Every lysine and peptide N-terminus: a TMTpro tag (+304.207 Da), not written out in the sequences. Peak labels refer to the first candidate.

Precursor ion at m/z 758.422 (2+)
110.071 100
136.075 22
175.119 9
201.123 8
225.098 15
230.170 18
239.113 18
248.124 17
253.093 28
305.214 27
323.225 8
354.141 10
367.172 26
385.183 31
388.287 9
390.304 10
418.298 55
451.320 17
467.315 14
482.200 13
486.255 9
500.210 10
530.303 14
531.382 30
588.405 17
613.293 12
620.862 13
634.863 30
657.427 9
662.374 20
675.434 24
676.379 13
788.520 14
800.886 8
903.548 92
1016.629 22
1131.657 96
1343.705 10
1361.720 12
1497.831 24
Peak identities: 110.071 is imm H; 201.123 is int. SI; 225.098 is int. DH-CO; 239.113 is int. HT; 248.124 is y2; 253.093 is int. DH; 305.214 is tag ion; 354.141 is int. DHT; 367.172 is y3-H2O; 385.183 is y3; 390.304 is a1; 418.298 is b1; 482.200 is y4-H2O; 500.210 is y4; 531.382 is b2; 588.405 is b3; 613.293 is y5; 634.863 is b9++; 657.427 is b4-H2O; 675.434 is b4; 676.379 is b10-H2O++; 788.520 is b5; 903.548 is b6; 1016.629 is b7; 1131.657 is b8
What it could be:
  LLGSIDIDHTQ - 50%
  LLGSLDIDHTQ - 50%
Precursor neutral mass: 1514.829 Da

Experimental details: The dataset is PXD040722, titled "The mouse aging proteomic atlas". Sampled organism(s): Mus musculus. Proteomic atlas of aging across eight mouse tissues (aorta, brain, heart, kidney, liver, lung, gastrocnemius muscle, abdominal skin) from male mice aged 6, 15, 24 and 30 months, with 4 biological replicates per age. Whole-tissue lysates and, for five tissues, a low-soluble protein-enriched fraction were analysed with TMT16plex labelling, so each multiplexed run combines all ages. The sample: strain: C57BL/6J; genotype: wild type; mixed in run: ages 6, 15, 24 and 30 months. The digestion used trypsin. Measurements were performed with Orbitrap Fusion Lumos as the instrument.